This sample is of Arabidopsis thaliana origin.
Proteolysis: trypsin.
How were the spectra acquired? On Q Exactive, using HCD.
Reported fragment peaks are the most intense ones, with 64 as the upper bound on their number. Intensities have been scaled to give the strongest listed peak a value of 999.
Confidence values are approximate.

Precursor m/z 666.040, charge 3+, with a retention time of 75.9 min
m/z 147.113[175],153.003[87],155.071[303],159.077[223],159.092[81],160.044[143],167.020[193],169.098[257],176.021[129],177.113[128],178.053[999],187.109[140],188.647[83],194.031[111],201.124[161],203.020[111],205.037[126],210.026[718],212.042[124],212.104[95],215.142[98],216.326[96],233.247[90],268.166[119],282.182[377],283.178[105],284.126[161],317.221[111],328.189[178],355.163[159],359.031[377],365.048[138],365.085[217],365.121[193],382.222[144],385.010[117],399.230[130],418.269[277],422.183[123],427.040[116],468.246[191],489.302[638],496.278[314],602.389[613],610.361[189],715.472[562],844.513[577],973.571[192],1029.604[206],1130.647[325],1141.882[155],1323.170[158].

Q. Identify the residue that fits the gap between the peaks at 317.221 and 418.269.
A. The step is 101.048; threonine (T) has residue mass 101.048 and matches it.

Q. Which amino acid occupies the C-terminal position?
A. That is lysine (K).

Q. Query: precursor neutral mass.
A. 1995.098 Da [(m/z − 1.00728) × 3].

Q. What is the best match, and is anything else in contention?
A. DAPALVDLATGQEILATGIK
How sure: 99%

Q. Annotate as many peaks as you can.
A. 147.113 y1 | 317.221 y3 | 418.269 y4 | 489.302 y5 | 602.389 y6 | 715.472 y7 | 844.513 y8 | 1029.604 y10 | 1130.647 y11 | 284.126 b3 | 355.163 b4 | 468.246 b5 | 201.124 y4-NH3++ | 159.077 a2 | 282.182 internal PAL | 328.189 internal LVD | 496.278 internal PALVD

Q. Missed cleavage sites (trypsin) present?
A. No.

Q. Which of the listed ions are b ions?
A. b3, b4 and b5.

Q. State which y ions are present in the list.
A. y1, y3, y4, y5, y6, y7, y8, y10 and y11.

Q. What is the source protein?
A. ATP synthase subunit beta-1, mitochondrial (At5g08670, P83483), residues 194 to 213 (shared; other genes: 7).